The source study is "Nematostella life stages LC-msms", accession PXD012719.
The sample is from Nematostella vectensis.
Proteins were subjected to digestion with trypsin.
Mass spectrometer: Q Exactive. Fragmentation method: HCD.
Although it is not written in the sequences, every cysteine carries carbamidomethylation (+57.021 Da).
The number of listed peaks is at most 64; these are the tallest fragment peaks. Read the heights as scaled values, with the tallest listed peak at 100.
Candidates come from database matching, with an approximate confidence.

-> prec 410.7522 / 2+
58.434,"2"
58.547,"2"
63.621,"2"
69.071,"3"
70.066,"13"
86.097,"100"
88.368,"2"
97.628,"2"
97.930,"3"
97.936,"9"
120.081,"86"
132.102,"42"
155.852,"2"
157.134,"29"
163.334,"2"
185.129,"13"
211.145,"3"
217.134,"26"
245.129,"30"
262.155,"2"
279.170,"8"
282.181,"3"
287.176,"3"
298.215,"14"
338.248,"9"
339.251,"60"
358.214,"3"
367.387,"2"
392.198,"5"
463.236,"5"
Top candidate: AIIPFFI
Chance of being right: 0.75
Next best: AILPFFI, probability 0.05
The sequence fits with Ile and with Leu.
Neutral mass: 819.490 Da
Fragment ions, assuming the first:
132.102	y1 +I
279.170	y2 +F
185.129	b2 +AI
298.215	b3 +I
157.134	a2
211.145	internal IP
217.134	internal PF-28
245.129	internal PF
358.214	internal IPF
392.198	internal PFF
70.066	imm P
86.097	imm L/I
120.081	imm F